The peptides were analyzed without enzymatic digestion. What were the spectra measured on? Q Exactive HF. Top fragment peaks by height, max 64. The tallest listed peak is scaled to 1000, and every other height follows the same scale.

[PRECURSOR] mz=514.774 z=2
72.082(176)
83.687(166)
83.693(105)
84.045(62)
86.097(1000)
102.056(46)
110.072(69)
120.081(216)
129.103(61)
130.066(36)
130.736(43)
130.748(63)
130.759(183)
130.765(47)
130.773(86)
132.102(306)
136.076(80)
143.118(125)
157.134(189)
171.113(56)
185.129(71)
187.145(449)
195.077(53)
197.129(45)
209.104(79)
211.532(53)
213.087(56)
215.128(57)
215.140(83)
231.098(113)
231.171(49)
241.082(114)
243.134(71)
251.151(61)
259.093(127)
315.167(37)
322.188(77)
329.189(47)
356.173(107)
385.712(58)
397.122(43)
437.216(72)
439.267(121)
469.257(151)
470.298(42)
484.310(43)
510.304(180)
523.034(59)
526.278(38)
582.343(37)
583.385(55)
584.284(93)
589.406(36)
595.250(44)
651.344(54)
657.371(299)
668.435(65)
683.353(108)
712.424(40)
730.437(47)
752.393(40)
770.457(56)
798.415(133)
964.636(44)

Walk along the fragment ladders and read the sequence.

The precursor appears at m/z 514.774 with charge 2+; its neutral mass is 1027.533 Da.

The y series is read from the C-terminus and starts from water plus a proton (19.018):
y1 132.102: +113.084 = L/I
y? 439.267: +307.165 = a gap, not read here
y? 510.304: +71.037 = A
y? 657.371: +147.067 = F
y? 770.457: +113.086 = L/I
Subtract the last y ion from the whole peptide (MH+): 258.08 = maybe E + E

These singly charged ions give only part of the sequence: <gap 258.08>LFA<gap 307.165>L. Read L as L or I.

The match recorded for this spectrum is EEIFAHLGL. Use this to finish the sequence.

Gap 258.08 -> EE (258.085)
Gap 307.165 -> HLG (307.164)
Total: 1027.534 Da calculated, 1027.533 Da from the precursor.

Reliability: 0.99
Peak annotations: 84.05 (Imm-E-H2O); 86.10 (Imm-L/I); 102.06 (a1); 110.07 (Imm-H); 120.08 (Imm-F); 132.10 (y1); 171.11 (y2-H2O); 231.10 (a2); 241.08 (b2-H2O); 259.09 (b2); 322.19 (internal-AHL); 329.19 (y6^2); 356.17 (internal-FAH); 439.27 (y4); 469.26 (internal-IFAH); 510.30 (y5); 657.37 (y6); 770.46 (y7)